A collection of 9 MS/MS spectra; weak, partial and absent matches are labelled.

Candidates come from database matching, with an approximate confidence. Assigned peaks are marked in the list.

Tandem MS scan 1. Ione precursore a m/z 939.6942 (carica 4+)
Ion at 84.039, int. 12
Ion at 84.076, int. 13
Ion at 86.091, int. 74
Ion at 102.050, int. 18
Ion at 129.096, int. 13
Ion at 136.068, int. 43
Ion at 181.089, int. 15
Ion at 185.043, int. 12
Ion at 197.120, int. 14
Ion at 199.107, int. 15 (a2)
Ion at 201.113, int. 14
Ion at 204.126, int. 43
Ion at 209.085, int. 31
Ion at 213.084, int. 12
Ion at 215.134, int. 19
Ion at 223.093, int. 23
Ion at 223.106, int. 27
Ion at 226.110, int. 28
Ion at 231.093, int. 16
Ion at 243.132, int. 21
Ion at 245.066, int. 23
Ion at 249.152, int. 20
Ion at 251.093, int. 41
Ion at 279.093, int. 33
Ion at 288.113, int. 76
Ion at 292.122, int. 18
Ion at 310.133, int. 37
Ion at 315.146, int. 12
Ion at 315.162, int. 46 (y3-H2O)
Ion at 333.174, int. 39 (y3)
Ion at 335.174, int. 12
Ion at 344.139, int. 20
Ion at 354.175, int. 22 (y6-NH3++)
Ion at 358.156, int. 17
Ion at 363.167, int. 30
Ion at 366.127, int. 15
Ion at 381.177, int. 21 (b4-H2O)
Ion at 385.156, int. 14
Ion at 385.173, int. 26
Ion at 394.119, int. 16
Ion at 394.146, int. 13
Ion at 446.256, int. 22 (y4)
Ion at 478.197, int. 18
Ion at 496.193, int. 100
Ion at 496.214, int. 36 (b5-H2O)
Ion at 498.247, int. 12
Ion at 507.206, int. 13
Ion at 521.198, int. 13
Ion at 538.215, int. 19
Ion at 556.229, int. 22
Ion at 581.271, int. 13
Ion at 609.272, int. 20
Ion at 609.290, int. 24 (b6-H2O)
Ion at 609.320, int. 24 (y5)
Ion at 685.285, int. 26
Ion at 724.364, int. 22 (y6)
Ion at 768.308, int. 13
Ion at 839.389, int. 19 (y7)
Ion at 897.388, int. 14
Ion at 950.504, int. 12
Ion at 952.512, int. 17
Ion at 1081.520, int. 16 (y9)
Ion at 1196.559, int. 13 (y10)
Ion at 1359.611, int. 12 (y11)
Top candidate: EPTADLLDEKPQQSDETELGISYDEIDDYLEGK
ID confidence: 60%

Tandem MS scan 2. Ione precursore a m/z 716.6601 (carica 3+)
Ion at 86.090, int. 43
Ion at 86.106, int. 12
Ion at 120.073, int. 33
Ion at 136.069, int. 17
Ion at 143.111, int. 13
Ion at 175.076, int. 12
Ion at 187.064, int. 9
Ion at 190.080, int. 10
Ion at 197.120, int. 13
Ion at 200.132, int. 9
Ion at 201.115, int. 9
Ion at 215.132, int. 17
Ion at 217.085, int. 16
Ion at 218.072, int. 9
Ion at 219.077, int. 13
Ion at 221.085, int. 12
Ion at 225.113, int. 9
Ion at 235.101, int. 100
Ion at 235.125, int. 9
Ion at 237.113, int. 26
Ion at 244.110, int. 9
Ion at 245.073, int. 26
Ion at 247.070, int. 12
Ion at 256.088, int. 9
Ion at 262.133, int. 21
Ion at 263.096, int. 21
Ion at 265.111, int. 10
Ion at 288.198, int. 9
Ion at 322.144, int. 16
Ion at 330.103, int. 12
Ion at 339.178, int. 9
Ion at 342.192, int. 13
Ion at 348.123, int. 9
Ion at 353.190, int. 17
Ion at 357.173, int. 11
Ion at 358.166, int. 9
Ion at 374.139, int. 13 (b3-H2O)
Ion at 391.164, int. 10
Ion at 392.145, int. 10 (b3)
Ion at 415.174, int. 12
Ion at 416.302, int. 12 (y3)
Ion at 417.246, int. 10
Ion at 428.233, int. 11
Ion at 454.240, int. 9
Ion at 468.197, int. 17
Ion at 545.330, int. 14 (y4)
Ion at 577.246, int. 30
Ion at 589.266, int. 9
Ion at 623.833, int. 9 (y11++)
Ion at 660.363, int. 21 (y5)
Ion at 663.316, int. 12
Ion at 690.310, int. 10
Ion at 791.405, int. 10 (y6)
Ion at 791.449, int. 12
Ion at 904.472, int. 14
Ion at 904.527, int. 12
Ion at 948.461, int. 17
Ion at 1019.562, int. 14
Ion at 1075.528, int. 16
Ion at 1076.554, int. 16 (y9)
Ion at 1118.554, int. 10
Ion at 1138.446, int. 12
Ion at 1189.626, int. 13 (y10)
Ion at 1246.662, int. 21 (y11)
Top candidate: DFEDMTYGLGDLMDELRK
ID confidence: 90%

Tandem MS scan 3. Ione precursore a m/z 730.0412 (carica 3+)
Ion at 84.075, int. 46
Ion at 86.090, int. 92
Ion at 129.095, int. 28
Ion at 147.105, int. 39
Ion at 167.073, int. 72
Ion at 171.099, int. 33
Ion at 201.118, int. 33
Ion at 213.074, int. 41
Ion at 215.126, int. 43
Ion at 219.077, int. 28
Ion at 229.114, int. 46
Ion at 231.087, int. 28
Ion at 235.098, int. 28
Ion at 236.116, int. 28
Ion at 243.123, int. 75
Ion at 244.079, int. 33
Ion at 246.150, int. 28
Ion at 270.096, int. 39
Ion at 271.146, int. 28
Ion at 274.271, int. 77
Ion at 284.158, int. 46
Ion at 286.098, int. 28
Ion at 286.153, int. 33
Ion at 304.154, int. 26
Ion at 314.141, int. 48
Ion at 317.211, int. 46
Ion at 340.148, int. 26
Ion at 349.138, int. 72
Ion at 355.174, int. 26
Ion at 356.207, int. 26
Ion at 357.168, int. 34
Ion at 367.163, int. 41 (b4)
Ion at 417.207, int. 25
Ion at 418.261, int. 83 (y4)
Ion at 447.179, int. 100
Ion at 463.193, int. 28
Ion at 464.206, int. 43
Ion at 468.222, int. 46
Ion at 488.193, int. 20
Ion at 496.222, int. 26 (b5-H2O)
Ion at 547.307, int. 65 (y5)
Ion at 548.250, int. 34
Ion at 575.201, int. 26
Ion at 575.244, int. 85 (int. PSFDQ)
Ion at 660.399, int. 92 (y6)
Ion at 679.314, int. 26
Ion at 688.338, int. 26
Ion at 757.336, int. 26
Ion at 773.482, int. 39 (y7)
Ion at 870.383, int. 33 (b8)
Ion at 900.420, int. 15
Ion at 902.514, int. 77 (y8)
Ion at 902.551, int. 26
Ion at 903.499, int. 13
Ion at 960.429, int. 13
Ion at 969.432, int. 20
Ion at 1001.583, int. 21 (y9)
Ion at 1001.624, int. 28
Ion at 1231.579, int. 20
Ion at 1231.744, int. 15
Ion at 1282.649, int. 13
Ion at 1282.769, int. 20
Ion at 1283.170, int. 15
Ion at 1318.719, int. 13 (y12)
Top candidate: (-17.03)-QAPSFDQLSTEVEILETGIK
ID confidence: 90%

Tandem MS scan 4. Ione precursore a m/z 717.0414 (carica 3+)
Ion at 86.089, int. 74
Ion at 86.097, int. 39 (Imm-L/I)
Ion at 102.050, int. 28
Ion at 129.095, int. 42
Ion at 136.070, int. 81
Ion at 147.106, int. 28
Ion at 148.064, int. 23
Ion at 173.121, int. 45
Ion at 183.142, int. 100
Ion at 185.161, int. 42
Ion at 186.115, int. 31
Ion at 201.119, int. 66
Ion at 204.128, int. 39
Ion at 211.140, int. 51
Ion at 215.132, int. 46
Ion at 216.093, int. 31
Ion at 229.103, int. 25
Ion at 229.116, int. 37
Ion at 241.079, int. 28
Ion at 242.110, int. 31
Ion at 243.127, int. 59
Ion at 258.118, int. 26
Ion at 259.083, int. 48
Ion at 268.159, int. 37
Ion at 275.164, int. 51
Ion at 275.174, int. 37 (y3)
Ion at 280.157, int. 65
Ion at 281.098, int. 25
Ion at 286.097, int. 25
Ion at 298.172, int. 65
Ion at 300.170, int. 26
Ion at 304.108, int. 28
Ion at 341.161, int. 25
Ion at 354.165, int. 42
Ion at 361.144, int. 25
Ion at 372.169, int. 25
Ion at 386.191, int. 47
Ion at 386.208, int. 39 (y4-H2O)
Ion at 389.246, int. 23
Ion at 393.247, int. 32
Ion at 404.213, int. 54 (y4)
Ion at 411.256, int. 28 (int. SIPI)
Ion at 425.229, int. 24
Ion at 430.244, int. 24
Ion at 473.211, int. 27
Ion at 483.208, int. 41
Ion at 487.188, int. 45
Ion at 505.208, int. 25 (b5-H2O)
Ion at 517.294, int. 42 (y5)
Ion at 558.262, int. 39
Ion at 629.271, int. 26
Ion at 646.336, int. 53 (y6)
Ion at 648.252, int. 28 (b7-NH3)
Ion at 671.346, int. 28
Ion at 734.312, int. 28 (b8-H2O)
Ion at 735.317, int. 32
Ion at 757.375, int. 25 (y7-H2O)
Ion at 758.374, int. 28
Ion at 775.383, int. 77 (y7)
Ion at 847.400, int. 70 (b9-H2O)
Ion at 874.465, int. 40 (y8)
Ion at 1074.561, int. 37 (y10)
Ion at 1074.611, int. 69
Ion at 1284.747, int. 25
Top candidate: YGNTSAASIPISLVEELEAGK
ID confidence: 90%

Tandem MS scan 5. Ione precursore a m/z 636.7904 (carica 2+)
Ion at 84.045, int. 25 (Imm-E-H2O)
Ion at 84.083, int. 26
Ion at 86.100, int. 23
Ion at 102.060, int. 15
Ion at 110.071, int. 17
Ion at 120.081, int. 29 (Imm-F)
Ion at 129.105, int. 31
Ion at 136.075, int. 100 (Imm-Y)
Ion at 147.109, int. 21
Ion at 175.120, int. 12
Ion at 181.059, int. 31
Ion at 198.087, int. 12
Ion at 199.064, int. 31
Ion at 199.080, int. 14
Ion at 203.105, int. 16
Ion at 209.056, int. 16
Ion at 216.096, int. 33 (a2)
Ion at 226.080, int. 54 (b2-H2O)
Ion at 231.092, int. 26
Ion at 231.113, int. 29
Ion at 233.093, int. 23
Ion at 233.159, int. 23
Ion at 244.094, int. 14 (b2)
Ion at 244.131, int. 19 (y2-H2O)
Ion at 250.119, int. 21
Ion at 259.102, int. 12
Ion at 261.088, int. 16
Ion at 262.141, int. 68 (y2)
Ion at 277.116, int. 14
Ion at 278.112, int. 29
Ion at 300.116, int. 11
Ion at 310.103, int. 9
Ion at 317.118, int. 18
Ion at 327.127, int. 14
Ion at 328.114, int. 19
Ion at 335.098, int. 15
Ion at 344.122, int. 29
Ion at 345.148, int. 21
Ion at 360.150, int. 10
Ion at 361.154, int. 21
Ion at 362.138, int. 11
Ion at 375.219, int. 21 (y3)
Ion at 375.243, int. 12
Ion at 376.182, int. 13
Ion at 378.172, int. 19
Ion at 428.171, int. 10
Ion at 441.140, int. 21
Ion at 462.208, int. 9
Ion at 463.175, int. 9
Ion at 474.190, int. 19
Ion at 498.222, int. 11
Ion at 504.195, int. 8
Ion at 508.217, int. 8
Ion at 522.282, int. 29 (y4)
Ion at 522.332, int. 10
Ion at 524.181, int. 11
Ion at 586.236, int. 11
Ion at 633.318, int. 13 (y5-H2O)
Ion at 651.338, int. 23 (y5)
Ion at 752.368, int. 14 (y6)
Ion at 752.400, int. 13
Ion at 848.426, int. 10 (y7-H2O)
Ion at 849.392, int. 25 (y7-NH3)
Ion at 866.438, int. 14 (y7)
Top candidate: ENYNTEFLDK
ID confidence: 99%

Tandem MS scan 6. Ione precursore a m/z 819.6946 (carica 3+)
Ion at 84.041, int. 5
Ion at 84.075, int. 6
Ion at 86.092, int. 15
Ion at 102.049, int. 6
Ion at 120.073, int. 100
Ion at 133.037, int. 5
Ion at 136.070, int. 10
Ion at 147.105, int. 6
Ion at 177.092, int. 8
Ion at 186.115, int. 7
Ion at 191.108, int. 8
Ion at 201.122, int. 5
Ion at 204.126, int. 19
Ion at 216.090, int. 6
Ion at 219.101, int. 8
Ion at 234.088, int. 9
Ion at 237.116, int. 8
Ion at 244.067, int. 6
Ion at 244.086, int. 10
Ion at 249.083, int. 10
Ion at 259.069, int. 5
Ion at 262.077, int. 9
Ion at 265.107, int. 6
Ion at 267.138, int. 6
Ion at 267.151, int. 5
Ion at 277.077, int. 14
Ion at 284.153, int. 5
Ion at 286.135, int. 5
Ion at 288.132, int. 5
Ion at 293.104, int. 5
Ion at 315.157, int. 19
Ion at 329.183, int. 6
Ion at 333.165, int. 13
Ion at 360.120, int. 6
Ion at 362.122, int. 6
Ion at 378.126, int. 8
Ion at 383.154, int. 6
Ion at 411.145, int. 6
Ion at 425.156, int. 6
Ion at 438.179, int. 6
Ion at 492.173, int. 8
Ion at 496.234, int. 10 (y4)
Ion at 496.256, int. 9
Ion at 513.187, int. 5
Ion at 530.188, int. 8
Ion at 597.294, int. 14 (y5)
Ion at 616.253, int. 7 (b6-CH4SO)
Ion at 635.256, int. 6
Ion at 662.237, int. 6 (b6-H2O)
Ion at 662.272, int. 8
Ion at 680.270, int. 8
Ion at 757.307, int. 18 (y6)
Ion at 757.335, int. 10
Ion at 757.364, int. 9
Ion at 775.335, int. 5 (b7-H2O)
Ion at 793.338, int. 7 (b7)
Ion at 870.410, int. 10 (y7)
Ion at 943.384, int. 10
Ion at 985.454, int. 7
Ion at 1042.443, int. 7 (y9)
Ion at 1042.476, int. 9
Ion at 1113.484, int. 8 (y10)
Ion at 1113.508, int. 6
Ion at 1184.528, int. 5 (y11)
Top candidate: STM(+15.99)ETNIEGFFAAGDIC(+57.02)TYEGK
ID confidence: 90%

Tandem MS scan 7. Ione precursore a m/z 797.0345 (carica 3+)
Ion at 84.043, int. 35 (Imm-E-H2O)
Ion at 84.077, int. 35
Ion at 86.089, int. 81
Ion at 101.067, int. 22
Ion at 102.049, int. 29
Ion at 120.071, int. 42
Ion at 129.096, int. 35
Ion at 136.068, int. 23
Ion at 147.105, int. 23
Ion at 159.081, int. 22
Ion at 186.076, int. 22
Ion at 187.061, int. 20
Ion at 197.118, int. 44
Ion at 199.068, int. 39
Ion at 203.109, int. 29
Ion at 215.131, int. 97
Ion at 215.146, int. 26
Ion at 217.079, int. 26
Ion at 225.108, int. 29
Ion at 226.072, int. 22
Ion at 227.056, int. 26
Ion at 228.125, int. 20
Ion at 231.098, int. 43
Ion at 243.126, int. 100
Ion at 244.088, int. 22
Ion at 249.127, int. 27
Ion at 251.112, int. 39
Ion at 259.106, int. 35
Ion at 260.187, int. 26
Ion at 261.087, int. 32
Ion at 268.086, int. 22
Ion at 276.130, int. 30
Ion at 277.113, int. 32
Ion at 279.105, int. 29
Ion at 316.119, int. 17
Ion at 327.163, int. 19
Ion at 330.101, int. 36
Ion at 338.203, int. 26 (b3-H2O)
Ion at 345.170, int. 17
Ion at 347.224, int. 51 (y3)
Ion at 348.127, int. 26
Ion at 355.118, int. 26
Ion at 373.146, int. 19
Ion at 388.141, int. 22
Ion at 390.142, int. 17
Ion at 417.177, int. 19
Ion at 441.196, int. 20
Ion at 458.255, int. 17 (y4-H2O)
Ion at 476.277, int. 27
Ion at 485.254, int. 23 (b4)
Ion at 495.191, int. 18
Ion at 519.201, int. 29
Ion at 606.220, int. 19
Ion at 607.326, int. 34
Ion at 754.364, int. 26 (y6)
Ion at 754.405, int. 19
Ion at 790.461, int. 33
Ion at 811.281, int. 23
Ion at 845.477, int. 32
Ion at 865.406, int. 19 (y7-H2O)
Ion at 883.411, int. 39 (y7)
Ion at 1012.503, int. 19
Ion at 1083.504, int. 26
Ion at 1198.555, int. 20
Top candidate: EILEFQNESTDAEEFMESLK
ID confidence: 90%

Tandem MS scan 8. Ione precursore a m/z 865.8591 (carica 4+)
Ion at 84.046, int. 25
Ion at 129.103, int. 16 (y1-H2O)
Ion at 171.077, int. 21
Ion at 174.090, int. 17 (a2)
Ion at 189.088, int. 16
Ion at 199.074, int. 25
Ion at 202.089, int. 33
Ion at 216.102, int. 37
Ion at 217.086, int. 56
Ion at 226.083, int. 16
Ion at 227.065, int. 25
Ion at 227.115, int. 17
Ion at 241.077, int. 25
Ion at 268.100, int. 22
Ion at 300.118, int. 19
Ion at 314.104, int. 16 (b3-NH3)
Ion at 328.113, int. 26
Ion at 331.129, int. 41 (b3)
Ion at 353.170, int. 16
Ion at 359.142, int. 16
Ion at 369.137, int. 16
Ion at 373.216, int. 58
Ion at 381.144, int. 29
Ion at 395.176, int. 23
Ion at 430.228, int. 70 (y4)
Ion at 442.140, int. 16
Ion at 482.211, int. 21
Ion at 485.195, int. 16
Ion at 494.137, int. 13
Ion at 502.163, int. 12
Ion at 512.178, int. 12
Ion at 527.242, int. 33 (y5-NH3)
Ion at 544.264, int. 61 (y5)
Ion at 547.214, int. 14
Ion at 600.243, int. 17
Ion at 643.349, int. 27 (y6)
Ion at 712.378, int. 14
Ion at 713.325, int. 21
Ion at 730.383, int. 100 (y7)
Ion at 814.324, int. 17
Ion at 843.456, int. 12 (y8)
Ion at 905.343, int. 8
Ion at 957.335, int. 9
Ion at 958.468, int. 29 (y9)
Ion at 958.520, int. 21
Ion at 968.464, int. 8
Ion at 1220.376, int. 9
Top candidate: NSEESSSSSEDTNNATDTNTSESQDISVNGPEK
ID confidence: 60%

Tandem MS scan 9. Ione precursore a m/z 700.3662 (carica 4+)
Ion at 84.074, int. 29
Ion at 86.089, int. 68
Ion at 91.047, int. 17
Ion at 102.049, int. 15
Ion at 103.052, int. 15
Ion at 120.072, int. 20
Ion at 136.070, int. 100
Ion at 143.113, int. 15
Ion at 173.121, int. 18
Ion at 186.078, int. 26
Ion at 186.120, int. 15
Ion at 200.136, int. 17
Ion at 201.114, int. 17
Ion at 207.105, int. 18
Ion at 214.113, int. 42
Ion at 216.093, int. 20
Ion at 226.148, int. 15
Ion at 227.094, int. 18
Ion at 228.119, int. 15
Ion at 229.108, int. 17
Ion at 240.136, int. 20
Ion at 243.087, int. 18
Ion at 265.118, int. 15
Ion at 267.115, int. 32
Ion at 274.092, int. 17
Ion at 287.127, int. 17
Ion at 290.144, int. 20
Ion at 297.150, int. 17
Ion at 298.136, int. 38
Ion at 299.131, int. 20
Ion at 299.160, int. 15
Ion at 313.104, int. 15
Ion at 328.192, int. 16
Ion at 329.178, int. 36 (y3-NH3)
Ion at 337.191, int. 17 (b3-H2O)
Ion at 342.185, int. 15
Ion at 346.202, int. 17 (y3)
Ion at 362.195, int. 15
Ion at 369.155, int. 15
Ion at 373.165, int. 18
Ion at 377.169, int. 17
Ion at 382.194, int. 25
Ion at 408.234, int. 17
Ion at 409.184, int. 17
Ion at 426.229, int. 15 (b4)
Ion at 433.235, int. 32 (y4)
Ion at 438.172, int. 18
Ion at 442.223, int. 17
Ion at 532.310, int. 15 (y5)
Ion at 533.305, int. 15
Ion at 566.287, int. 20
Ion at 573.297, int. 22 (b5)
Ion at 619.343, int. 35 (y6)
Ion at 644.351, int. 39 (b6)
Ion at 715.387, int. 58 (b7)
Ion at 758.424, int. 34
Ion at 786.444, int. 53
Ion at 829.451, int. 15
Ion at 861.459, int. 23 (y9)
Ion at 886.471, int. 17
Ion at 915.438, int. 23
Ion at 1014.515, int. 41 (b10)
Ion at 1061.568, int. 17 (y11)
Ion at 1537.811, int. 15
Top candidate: KPEAFAAAVEYYVNAISLNGASVSQAK
ID confidence: 90%

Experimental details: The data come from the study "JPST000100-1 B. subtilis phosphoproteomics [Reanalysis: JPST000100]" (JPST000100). Organism of origin: Bacillus subtilis. Digest: trypsin. The measurements were made on TripleTOF 5600.